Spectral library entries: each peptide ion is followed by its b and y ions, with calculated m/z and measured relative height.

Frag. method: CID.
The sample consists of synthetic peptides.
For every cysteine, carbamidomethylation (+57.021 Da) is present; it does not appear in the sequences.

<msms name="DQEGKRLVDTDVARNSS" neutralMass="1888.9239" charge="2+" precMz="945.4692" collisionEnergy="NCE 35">
<mz>849.406 849.432 1041.532 887.956 633.331 1257.607 759.405 926.505 1142.580 892.948 1176.585 792.410 964.433 1063.501 823.926 714.353 714.360 748.358 534.263 666.847 1356.675 827.437 730.894 463.226 1427.713 1332.687 629.307 588.796 307.125 430.157 373.135 425.207 558.252 532.254 521.270 1646.846 1517.803 1583.814 1774.904</mz>
<int>100 100 81 72 66 46 23 20 10 8 7 7 5 3 3 3 3 3 3 2 2 2 2 1 1 1 1 1 1 1 1 1 1 1 1 1 1 1 1</int>
<ann>"y8+" "b15++" "b9+" "y16++" "y6+" "b11+" "y14++" "b8+" "b10+" "b16++" "y11+" "b14++" "y9+" "y10+" "y15++" "b6+" "b13++" "y7+" "y5+" "y12++" "b12+" "b7+" "y13++" "y4+" "b13+" "y12+" "b11++" "y11++" "y3+" "b4+" "b3+" "y8++" "b5+" "y10++" "b9++" "y15+" "y14+" "b14+" "y16+"</ann>
</msms>

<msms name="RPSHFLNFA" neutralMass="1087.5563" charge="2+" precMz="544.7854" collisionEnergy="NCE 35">
<mz>500.262 426.727 738.405 852.448 478.252 625.320 237.123 254.161 369.706 351.166 835.410 611.319 418.208 464.250 313.164 748.378 341.193 466.735 932.462 999.516 239.630</mz>
<int>100 53 21 13 12 10 7 5 4 4 4 3 2 2 2 1 1 1 1 1 1</int>
<ann>"b8++" "b7++" "b6+" "b7+" "b4+" "b5+" "y2+" "b2+" "b6++" "y3+" "y7+" "y5+" "y7++" "y4+" "b5++" "y6+" "b3+" "y8++" "y8+" "b8+" "b4++"</ann>
</msms>

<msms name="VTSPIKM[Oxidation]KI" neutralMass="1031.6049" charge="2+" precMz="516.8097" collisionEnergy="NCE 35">
<mz>416.752 745.464 467.276 832.496 373.236 451.262 201.123 535.327 407.232 385.208 773.423 901.518 648.411 260.197 498.292 933.544 626.387 324.709 288.155 387.215 268.167</mz>
<int>100 41 34 29 23 23 11 7 6 5 4 4 3 3 3 2 2 1 1 1 1</int>
<ann>"y7++" "y6+" "y8++" "y7+" "y6++" "b8++" "b2+" "y4+" "y3+" "b4+" "b7+" "b8+" "y5+" "y2+" "b5+" "y8+" "b6+" "y5++" "b3+" "b7++" "y4++"</ann>
</msms>

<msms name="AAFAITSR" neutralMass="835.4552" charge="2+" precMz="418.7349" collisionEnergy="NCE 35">
<mz>347.698 476.283 363.199 694.388 547.320 361.187 474.271 290.150 262.151 575.319 143.081 383.216 175.119 662.351 765.425 238.645</mz>
<int>100 56 49 41 39 39 31 19 13 10 7 2 2 2 1 1</int>
<ann>"y6++" "y4+" "y3+" "y6+" "y5+" "b4+" "b5+" "b3+" "y2+" "b6+" "b2+" "y7++" "y1+" "b7+" "y7+" "y4++"</ann>
</msms>

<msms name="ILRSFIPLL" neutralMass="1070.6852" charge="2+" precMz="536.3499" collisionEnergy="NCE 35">
<mz>730.461 342.239 470.803 414.261 940.598 827.514 617.377 455.323 845.524 245.186 383.277 227.175 479.808 689.423 958.608 365.734 602.391 423.266 309.192</mz>
<int>100 66 54 31 6 4 3 2 2 2 1 1 1 1 1 1 1 1 1</int>
<ann>"b6+" "y3+" "b8++" "b7++" "b8+" "b7+" "b5+" "y4+" "y7+" "y2+" "b3+" "b2+" "y8++" "y6+" "y8+" "b6++" "y5+" "y7++" "b5++"</ann>
</msms>

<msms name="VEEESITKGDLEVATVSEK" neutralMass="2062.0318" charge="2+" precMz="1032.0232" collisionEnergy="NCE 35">
<mz>1147.584 1376.727 1275.679 975.536 634.341 917.968 1088.511 733.409 563.304 1090.563 973.484 363.187 862.452 1429.706 487.203 487.245 1330.637 1700.859 687.320 1489.811 1500.743 462.256 916.462 1201.595 788.367 715.357 688.867 1576.843 1601.791 574.235 574.296 1916.933 638.343 801.399 358.161 745.409 1787.891 958.970 488.271 601.301 1834.928 750.875 1705.885</mz>
<int>100 56 30 26 22 20 19 18 17 15 14 14 14 11 11 11 11 9 8 8 8 7 7 7 6 5 5 5 4 4 4 4 3 3 3 2 2 2 2 1 1 1 1</int>
<ann>"y11+" "y13+" "y12+" "y9+" "y6+" "y17++" "b10+" "y7+" "y5+" "y10+" "b9+" "y3+" "y8+" "b13+" "b4+" "b9++" "b12+" "b16+" "b6+" "y14+" "b14+" "y4+" "b8+" "b11+" "b7+" "b13++" "y13++" "y15+" "b15+" "b5+" "y11++" "b18+" "y12++" "b15++" "b3+" "y14++" "b17+" "b18++" "y9++" "b11++" "y17+" "b14++" "y16+"</ann>
</msms>

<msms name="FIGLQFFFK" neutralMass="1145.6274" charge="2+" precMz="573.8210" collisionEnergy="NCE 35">
<mz>886.482 261.160 716.377 588.318 441.250 559.324 318.181 1000.529 500.287 431.265 829.461 853.461 294.181 706.392 999.566 415.234</mz>
<int>100 15 14 8 4 4 4 4 3 3 3 3 3 2 1 1</int>
<ann>"y7+" "b2+" "y5+" "y4+" "y3+" "b5+" "b3+" "b8+" "y8++" "b4+" "y6+" "b7+" "y2+" "b6+" "y8+" "y6++"</ann>
</msms>

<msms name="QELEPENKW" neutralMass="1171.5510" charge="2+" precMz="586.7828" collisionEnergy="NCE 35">
<mz>673.330 500.235 802.373 915.457 447.235 371.193 968.468 205.097 258.108 333.192 337.169 840.373 726.330 458.232 576.278 401.690 1044.500 597.288 522.753</mz>
<int>100 12 8 7 6 4 4 3 3 3 2 2 2 1 1 1 1 1 1</int>
<ann>"y5+" "b4+" "y6+" "y7+" "y3+" "b3+" "b8+" "y1+" "b2+" "y2+" "y5++" "b7+" "b6+" "y7++" "y4+" "y6++" "y8+" "b5+" "y8++"</ann>
</msms>

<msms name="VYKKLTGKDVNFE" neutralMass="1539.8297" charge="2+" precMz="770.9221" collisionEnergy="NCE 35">
<mz>697.396 909.431 1022.515 639.856 1150.610 808.384 1132.672 623.861 632.413 733.461 918.577 1033.604 566.840 721.388 1246.715 519.329 295.129 409.172 1278.705 790.482 751.362 391.234 508.240 575.809 263.139 517.306 455.219 1393.784 367.234 1441.769 404.695</mz>
<int>100 39 36 32 31 27 26 21 21 17 15 13 12 10 8 7 7 6 5 5 5 5 4 4 2 2 1 1 1 1 1</int>
<ann>"b12++" "y8+" "y9+" "y11++" "y10+" "y7+" "b10+" "b11++" "b5+" "b6+" "b8+" "b9+" "b10++" "y12++" "b11+" "b4+" "y2+" "y3+" "y11+" "b7+" "y6+" "b3+" "y4+" "y10++" "b2+" "b9++" "y8++" "b12+" "b6++" "y12+" "y7++"</ann>
</msms>